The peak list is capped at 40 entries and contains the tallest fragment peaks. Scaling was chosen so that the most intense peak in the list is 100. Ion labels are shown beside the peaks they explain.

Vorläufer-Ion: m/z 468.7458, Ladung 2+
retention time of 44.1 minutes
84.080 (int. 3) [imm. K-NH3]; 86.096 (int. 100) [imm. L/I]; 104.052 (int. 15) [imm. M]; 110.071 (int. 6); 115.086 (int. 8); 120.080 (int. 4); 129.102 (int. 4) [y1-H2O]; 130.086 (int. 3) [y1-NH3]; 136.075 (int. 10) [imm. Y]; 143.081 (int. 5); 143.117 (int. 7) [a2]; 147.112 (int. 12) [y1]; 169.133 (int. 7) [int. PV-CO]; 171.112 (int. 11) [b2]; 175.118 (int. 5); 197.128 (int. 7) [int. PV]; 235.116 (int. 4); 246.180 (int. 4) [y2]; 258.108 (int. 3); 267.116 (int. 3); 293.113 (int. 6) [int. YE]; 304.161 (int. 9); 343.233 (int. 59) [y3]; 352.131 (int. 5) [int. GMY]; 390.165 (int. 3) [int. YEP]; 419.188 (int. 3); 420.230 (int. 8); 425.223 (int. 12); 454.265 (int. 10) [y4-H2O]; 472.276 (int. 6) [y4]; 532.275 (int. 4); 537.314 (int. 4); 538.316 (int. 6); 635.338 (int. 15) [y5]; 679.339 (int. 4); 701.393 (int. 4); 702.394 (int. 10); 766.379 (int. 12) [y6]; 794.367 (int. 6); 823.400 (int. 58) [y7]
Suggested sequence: IGMYEPVK - confident
Chemical formula: C43H69N9O12S; Error: -1.7 ppm; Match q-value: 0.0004; Organism: Arabidopsis thaliana; Neutral mass: 935.477 Da; Residues the ladder does not order: none

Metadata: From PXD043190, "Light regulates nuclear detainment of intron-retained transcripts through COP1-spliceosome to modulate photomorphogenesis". The sample under study is from Arabidopsis thaliana. Experimental condition: genotype: DCS2 overexpression (YFP tag); treatment: immunoprecipitation bait DCS2 (YFP tag). Digestion protease: trypsin. Instrument: Orbitrap Fusion, HCD.